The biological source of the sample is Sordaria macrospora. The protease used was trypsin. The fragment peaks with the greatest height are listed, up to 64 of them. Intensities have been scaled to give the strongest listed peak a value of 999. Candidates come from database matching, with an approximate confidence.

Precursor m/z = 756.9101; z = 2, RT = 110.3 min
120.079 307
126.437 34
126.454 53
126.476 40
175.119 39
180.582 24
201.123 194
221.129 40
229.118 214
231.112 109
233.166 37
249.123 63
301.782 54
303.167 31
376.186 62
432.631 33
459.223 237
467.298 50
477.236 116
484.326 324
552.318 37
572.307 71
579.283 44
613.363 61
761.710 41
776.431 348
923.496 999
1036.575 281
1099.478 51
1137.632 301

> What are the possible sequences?
DLFTIFYEPLVR
Posterior probability: 99%

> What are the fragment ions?
m/z 175.119: y1 +R
m/z 484.326: y4 +PLV
m/z 613.363: y5 +E
m/z 776.431: y6 +Y
m/z 923.496: y7 +F
m/z 1036.575: y8 +I
m/z 1137.632: y9 +T
m/z 229.118: b2 +DL
m/z 376.186: b3 +F
m/z 477.236: b4 +T
m/z 467.298: y4-NH3
m/z 459.223: b4-H2O
m/z 572.307: b5-H2O
m/z 201.123: a2
m/z 221.129: internal-FT-CO
m/z 231.112: internal-FT-H2O
m/z 249.123: internal-FT
m/z 120.079: imm. F

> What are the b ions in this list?
b2, b3 and b4.